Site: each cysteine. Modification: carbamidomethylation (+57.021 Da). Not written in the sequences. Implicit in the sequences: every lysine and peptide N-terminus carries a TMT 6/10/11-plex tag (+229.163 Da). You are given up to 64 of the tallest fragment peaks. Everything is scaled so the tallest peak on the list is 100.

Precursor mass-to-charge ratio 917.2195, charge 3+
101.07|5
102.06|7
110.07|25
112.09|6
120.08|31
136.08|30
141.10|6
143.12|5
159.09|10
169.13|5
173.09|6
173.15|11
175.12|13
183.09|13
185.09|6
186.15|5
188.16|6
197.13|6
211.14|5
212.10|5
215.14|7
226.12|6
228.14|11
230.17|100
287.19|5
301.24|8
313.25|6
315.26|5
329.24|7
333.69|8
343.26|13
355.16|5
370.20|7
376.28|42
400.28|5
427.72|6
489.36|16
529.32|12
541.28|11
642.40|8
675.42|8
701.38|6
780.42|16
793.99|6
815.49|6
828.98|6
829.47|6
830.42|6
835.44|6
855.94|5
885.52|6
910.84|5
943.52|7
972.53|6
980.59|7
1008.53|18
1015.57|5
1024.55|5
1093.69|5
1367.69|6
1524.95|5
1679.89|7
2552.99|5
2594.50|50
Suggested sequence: IEGITAEAEVGKIYAGTVLK - fairly confident
Mods: only the fixed ones
Chemical formula: C117[13C]12H216N25[15N]3O36
Theoretical neutral mass: 2748.6246 Da
Precursor mass error: +4.4 ppm
Bonds covered: 8 of 19
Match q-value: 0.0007
From protein: Polyribonucleotide nucleotidyltransferase (pnp, Q0KCT4)
Protein positions: 614-633
Neutral mass: 2748.637 Da
Fragment assignments:
E immonium: 102.06
Y immonium: 136.08
whole tag: 230.17
a_1: 315.26
b_1: 343.26
y_1: 376.28
y_2: 489.36
b_3: 529.32
b_4: 642.40
b_12²⁺: 828.98
b_13²⁺: 885.52
b_7: 943.52
y_7: 980.59
y_8: 1093.69

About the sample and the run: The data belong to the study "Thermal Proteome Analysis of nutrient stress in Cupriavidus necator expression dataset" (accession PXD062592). The sample derives from Cupriavidus necator H16. Recorded for this sample: strain: H16; material: cells. Digestion enzyme: trypsin. Measurements were performed with Q Exactive as the instrument. Multiply charged fragments may be listed at their singly charged m/z, since the data were charge-deconvoluted.